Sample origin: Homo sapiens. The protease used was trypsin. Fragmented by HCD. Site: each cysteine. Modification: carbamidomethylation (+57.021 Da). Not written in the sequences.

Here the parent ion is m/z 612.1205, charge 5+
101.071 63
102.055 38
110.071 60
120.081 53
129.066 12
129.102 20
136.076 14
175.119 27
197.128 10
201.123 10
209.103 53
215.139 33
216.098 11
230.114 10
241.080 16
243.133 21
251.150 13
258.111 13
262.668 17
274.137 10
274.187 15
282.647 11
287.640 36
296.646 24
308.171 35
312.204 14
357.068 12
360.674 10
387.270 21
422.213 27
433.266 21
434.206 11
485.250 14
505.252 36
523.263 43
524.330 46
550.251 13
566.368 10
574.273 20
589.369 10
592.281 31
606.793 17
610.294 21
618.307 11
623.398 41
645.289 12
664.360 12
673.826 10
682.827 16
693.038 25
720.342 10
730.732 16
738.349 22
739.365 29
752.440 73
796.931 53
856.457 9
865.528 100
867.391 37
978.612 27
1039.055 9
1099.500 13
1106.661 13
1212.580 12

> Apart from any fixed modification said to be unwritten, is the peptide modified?
The answer is no.

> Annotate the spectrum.
imm. Q 101.071, imm. E 102.055, imm. H 110.071, imm. F 120.081, y(1) 175.119, int LS 201.123, b(2) 209.103, int EL-CO 215.139, int NT 216.098, int TQ 230.114, int EL 243.133, int LH 251.150, y(4) 2+ 262.668, y(2) 274.187, b(6)-H2O 2+ 296.646, b(3) 308.171, y(5) 2+ 312.204, b(7)-H2O 2+ 360.674, y(3) 387.270, b(4) 422.213, y(7) 2+ 433.266, int SFLH 485.250, b(5)-H2O 505.252, b(5) 523.263, y(4) 524.330, b(6)-H2O 592.281, b(6) 610.294, y(5) 623.398, y(17) 3+ 693.038, b(7)-H2O 720.342, y(18) 3+ 730.732, b(7) 738.349, y(6) 752.440, y(13) 2+ 796.931, y(14)-H2O 2+ 856.457, y(7) 865.528, b(8) 867.391, y(8) 978.612, y(17) 2+ 1039.055, y(9) 1106.661

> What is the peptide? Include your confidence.
AHVNTSQELSFLHPCTQQILEVHLVR, 0.99